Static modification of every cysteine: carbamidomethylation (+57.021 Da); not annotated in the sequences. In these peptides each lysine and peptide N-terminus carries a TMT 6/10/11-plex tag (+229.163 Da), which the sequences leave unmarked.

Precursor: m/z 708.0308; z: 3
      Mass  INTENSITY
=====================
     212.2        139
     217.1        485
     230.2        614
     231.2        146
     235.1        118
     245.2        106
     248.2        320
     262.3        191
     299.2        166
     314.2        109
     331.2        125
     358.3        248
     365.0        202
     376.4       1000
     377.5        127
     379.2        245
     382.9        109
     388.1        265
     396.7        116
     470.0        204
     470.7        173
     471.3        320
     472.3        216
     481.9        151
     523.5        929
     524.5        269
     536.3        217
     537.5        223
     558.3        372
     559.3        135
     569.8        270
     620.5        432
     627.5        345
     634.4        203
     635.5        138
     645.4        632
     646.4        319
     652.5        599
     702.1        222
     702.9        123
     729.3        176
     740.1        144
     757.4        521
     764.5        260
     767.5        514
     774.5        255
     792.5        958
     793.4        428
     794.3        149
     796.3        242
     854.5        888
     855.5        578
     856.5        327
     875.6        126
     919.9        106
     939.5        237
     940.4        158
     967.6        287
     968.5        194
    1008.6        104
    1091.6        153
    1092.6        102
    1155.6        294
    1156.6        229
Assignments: 376.4: y1, 523.5: y2, 262.3: y2++, 652.5: y3, 767.5: y4, 854.5: y5, 967.6: y6, 471.3: b2, 558.3: b3, 645.4: b4, 792.5: b5, 939.5: b6, 1155.6: b8, 634.4: y3-H2O, 627.5: b4-H2O, 764.5: a5, 358.3: b1 or y1-H2O, 702.1: prec-H2O+++, 377.5: y1 isotope, 524.5: y2 isotope, 559.3: b3 isotope, 646.4: b4 isotope, 793.4: b5 isotope, 855.5: y5 isotope, 940.4: b6 isotope, 968.5: y6 isotope, 1156.6: b8 isotope
Likeliest peptide: QISSFM(+15.99)SEISDEFK, probability 99%
Mods: oxidation on M6; Molecular formula: C88[13C]8H150N18[15N]2O31S; Share of listed intensity explained: 58%; Bonds covered: 11 of 13; Neutral mass: 2121.071 Da; Order not shown by the fragments: Q1-I2, S7-E8

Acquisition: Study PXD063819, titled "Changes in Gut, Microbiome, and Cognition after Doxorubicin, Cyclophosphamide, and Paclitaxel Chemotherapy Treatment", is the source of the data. The material is from Mus musculus. Proteins were cut into peptides with trypsin. Measurements were performed with Orbitrap Eclipse as the instrument. Fragments were measured at unit resolution, so match them within 0.5 m/z.